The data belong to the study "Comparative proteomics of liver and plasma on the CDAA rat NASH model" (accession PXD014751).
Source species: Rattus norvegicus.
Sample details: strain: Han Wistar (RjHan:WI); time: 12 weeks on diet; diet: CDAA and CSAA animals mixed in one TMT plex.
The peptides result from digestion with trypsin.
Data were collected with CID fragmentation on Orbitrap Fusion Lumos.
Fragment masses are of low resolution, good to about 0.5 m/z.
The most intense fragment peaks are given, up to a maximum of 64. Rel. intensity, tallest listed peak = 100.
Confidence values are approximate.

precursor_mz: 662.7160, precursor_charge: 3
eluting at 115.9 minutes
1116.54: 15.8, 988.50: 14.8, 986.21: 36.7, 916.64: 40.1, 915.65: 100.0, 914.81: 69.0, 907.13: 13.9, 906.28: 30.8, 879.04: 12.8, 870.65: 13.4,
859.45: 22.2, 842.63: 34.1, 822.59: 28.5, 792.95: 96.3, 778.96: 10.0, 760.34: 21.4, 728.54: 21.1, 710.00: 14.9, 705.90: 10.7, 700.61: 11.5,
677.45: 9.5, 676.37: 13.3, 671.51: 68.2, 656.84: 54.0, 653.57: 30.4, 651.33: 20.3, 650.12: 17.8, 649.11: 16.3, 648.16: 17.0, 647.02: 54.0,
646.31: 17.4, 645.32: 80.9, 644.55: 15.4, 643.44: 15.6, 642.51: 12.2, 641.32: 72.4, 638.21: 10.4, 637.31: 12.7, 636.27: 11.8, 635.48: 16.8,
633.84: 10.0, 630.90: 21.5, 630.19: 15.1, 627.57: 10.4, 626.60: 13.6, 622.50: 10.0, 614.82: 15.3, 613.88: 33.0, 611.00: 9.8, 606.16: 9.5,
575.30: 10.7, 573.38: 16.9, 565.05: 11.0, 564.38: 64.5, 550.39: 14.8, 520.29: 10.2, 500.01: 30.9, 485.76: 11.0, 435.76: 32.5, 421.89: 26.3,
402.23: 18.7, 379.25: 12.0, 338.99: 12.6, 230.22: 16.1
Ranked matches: {"(tmt)-IK(tmt)GIQEVDNEVQR": "99%"}
Mods: a TMT 6/10/11-plex tag on the N-terminus and a TMT 6/10/11-plex tag on K2 | Explained intensity: 45% | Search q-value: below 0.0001 | Protein: ATP-binding cassette, subfamily A (ABC1), member 8a (Abca8a, D3ZCF8) | Location: 591-603 | Taxon: Rattus norvegicus | Measured neutral mass: 1985.126 Da | Stretches of unproven order: none
Labelled peaks: b3++ (379.25), y3 (402.23), b4++ (435.76), b5++ (500.01), b6++ (564.38), b7++ (613.88), y5 (645.32), y5 iso1 (646.31), p-H2O+++ (656.84), b8++ (671.51), b2 (700.61), b9++ (728.54), y6 (760.34), b10++ (792.95), y12++ (822.59), b11++ (842.63), y7 (859.45), b4 (870.65), b12++ (906.28), y8 (988.50), y9 (1116.54)